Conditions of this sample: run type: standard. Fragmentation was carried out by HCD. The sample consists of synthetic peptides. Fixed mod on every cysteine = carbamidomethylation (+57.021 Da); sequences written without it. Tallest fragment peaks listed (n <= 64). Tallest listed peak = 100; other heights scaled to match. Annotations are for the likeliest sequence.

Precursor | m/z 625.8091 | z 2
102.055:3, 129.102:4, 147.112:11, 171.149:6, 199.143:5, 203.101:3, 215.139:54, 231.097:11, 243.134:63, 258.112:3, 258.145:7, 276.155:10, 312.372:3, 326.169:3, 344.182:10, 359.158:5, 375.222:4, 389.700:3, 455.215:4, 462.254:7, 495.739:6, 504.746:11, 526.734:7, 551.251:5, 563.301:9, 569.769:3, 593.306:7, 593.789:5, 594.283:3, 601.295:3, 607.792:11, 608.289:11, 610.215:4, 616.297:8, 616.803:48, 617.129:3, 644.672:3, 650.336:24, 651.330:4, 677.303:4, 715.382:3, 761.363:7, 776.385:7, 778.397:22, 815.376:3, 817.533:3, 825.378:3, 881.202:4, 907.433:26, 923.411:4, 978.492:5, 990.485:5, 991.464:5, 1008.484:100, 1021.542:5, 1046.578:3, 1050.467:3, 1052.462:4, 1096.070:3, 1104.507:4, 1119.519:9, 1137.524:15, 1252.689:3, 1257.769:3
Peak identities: [(147.11, "y(1) +K"), (276.16, "y(2) +E"), (375.22, "y(3) +V"), (462.25, "y(4) +S"), (563.30, "y(5) +T"), (650.34, "y(6) +S"), (778.40, "y(7) +Q"), (389.70, "y(7)^2+"), (907.43, "y(8) +E"), (1008.48, "y(9) +T"), (504.75, "y(9)^2+"), (1137.52, "y(10) +E"), (243.13, "b(2) +IE"), (344.18, "b(3) +T"), (1104.51, "b(10)"), (129.10, "y(1)-H2O"), (258.15, "y(2)-H2O"), (761.36, "y(7)-NH3"), (991.46, "y(9)-NH3"), (495.74, "y(9)-H2O^2+"), (1119.52, "y(10)-H2O"), (326.17, "b(3)-H2O"), (455.22, "b(4)-H2O"), (215.14, "a(2)"), (616.80, "precursor-H2O^2+"), (203.10, "int(ET-CO)"), (231.10, "int(ET)"), (359.16, "int(TEQ)"), (102.06, "imm. E")]
Candidate: IETEQSTSVEK
Est. probability: 0.99
Modified residues: none
Monoisotopic mass: 1249.6038 Da
Error: -0.1 ppm
Intensity explained: 75%
Backbone bonds with an ion: 10 of 10
Measured neutral mass: 1249.604 Da
Residues the ladder does not order: none